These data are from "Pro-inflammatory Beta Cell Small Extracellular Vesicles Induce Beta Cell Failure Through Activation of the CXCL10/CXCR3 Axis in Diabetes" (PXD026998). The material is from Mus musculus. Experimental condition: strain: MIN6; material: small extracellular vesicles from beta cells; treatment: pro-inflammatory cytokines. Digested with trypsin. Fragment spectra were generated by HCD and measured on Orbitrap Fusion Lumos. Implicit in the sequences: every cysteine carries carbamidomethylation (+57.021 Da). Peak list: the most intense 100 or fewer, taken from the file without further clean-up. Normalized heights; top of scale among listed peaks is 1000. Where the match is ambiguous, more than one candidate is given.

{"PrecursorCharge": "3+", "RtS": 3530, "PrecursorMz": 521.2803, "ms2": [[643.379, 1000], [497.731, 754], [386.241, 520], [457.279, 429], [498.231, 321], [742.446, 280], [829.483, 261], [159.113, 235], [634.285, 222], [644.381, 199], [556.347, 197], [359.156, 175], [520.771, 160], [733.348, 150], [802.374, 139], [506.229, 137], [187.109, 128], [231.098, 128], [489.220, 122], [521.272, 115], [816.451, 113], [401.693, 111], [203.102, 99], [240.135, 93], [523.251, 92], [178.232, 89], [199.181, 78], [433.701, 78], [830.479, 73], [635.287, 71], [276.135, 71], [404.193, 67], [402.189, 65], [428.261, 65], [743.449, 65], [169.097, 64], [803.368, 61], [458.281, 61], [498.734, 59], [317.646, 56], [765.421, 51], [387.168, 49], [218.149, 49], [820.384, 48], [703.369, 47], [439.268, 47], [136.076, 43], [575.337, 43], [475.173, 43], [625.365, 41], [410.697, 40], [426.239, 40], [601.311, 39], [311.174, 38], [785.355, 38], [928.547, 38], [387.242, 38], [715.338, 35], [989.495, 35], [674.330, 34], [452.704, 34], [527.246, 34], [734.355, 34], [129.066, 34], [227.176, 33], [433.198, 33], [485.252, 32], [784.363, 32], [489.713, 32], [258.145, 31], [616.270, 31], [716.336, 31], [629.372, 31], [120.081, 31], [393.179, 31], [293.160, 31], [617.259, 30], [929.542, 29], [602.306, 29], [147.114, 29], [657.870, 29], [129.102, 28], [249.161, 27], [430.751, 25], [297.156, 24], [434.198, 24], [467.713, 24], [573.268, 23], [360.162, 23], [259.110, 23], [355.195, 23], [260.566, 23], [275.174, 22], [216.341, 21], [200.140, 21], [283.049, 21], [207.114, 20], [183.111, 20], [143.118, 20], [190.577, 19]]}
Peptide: TEQFQVSVSVAPAAK
Confidence in the match: 99%
Modified residues: none | Elemental formula: C69H112N18O23 | Mass error: +2.7 ppm | Backbone bonds with an ion: 12 of 14 | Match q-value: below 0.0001 | From protein: Inter-alpha-trypsin inhibitor heavy chain H4 (ITIH4, Q3T052) | Species: Bos taurus | Order taken from the database: T1-E2, P12-A13
Fragment annotation: immonium F at 120.081; y1-H2O at 129.102; y1 at 147.114; int(VS-CO) at 159.113; int(AP) at 169.097; int(VS) at 187.109; y2-H2O at 200.140; a2 at 203.102; y2 at 218.149; b2 at 231.098; int(APA) at 240.135; int(SVA) at 258.145; int(QF) at 276.135; int(APAA) at 311.174; int(SVAP) at 355.195; b3 at 359.156; b3 isotope at 360.162; y4 at 386.241; y4 isotope at 387.242; int(QFQ) at 404.193; y5 at 457.279; y5 isotope at 458.281; b4 at 506.229; y6 at 556.347; b5-H2O at 616.270; b5-NH3 at 617.259; y7-H2O at 625.365; b5 at 634.285; b5 isotope at 635.287; y7 at 643.379; y7 isotope at 644.381; b6-H2O at 715.338; b6-H2O isotope at 716.336; b6 at 733.348; b6 isotope at 734.355; y8 at 742.446; y8 isotope at 743.449; b7-H2O at 802.374; b7 at 820.384; y9 at 829.483; y10 at 928.547